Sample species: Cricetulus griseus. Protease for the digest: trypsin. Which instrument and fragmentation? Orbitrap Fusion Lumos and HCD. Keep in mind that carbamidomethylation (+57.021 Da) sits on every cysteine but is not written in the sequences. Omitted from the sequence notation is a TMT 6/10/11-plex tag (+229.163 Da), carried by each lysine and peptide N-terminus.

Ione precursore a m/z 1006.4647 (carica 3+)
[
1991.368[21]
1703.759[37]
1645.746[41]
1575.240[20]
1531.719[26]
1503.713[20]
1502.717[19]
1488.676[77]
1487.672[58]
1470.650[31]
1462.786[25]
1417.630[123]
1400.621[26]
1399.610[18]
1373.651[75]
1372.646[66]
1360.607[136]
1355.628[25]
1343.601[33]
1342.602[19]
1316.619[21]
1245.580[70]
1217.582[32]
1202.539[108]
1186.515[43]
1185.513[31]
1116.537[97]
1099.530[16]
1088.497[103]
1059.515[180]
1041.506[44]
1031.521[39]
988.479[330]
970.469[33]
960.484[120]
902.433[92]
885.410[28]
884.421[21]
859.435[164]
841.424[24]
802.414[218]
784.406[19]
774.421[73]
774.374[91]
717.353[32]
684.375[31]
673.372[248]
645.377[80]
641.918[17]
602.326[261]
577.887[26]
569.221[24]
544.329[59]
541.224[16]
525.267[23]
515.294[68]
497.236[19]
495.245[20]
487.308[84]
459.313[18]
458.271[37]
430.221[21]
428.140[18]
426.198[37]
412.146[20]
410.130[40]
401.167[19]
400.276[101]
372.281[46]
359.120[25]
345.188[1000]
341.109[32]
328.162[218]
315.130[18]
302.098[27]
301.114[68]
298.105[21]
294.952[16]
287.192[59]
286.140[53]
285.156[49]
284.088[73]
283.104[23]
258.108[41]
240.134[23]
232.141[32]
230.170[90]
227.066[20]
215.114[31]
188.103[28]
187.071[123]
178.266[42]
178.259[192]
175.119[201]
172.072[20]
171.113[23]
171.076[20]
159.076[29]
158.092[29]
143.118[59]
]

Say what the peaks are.
175.119 [y1+ +R] | 232.141 [y2+ +G] | 345.188 [y3+ +P(ox)] | 458.271 [y4+ +I] | 515.294 [y5+ +G] | 602.326 [y6+ +S] | 717.353 [y7+ +D] | 774.374 [y8+ +G] | 902.433 [y9+ +Q] | 1088.497 [y11+ +GE] | 1202.539 [y12+ +N] | 1372.646 [y14+ +GL] | 1487.672 [y15+ +D] | 287.192 [b1+ +G] | 400.276 [b2+ +L] | 487.308 [b3+ +S] | 544.329 [b4+ +G] | 673.372 [b5+ +E] | 802.414 [b6+ +E] | 859.435 [b7+ +G] | 988.479 [b8+ +E] | 1059.515 [b9+ +A] | 1116.537 [b10+ +G] | 1245.580 [b11+ +E] | 1360.607 [b12+ +D] | 1417.630 [b13+ +G] | 1645.746 [b15+ +ID] | 158.092 [y1-NH3+] | 215.114 [y2-NH3+] | 328.162 [y3-NH3+] | 884.421 [y9-H2O+] | 885.410 [y9-NH3+] | 1185.513 [y12-NH3+] | 1355.628 [y14-NH3+] | 1470.650 [y15-NH3+] | 784.406 [b6-H2O+] | 841.424 [b7-H2O+] | 970.469 [b8-H2O+] | 1041.506 [b9-H2O+] | 1342.602 [b12-H2O+] | 1399.610 [b13-H2O+] | 372.281 [a2+] | 459.313 [a3+] | 645.377 [a5+] | 774.421 [a6+] | 960.484 [a8+] | 1031.521 [a9+] | 1217.582 [a11+] | 143.118 [internal-GI-CO] | 159.076 [internal-GE-CO] | 171.076 [internal-P(ox)G] | 171.113 [internal-GI] | 172.072 [internal-NG] | 187.071 [internal-GE] | 258.108 [internal-EQ] | 283.104 [internal-NGE-H2O] | 284.088 [internal-GED-H2O] | 285.156 [internal-GLN] | 286.140 [internal-DGI] | 301.114 [internal-NGE] | 302.098 [internal-GED] | 315.130 [internal-GEQ] | 359.120 [internal-GEDG] | 401.167 [internal-DGID] | 230.170 [whole tag] | 1186.515 [y12-NH3+ isotope] | 1373.651 [y14+ isotope] | 1400.621 [b13-H2O+ isotope] | 1488.676 [y15+ isotope]

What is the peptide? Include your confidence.
  GLSGEEGEAGEDGIDGLNGEQGDSGIP(ox)GR, probability 0.90

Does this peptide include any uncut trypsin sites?
No missed sites.

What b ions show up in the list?
b1, b2, b3, b4, b5, b6, b7, b8, b9, b10, b11, b12, b13 and b15.

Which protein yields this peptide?
Collagen alpha-6(VI) chain (Col6a6, A0A9J7K8G1), residues 1451 to 1479.